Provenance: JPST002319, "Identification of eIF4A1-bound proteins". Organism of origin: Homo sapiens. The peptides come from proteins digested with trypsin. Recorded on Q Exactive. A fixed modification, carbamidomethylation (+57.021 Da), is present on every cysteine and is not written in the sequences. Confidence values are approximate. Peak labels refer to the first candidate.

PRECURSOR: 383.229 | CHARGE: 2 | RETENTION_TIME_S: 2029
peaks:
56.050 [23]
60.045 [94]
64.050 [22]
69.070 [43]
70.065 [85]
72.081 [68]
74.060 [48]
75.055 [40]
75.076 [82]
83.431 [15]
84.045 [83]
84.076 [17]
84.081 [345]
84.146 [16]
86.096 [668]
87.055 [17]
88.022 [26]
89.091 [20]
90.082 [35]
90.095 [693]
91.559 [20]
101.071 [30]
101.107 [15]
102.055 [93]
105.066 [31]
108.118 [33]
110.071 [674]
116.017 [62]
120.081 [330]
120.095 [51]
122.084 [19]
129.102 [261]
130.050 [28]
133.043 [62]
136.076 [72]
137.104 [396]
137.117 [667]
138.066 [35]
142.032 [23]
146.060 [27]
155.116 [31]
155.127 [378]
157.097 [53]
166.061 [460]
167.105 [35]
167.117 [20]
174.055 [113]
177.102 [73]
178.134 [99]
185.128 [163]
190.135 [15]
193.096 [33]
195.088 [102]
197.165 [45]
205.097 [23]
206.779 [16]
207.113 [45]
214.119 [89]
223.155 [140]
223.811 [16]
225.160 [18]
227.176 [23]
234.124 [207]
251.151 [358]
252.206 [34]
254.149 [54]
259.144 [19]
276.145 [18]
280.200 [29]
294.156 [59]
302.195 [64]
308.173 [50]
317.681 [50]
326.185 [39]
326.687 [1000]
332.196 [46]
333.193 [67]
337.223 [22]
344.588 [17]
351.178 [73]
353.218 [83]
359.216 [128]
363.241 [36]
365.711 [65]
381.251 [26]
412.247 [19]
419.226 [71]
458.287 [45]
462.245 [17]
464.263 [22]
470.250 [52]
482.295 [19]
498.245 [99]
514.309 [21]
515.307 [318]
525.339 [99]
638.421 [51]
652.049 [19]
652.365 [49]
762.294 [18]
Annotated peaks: 72.081 = imm. V, 86.096 = imm. L/I, 110.071 = imm. H, 120.081 = imm. F, 137.117 = y1-18, 155.127 = y1, 214.119 = internal-GVG, 223.155 = a2, 251.151 = b2, 294.156 = internal-HGV, 302.195 = y2, 308.173 = b3, 326.687 = y6^2+, 351.178 = internal-HGVG, 359.216 = y3, 458.287 = y4, 464.263 = b5, 515.307 = y5, 652.365 = y6
Sequence: IHGVGFK(+8) [99%]
Modifications: a heavy SILAC label on K7
Intensity explained: 48%
Cleavages seen: 6 of 6
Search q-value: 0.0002
From protein: Large ribosomal subunit protein eL31 (RPL31, P62899)
Taxon: Homo sapiens
Neutral mass: 764.443 Da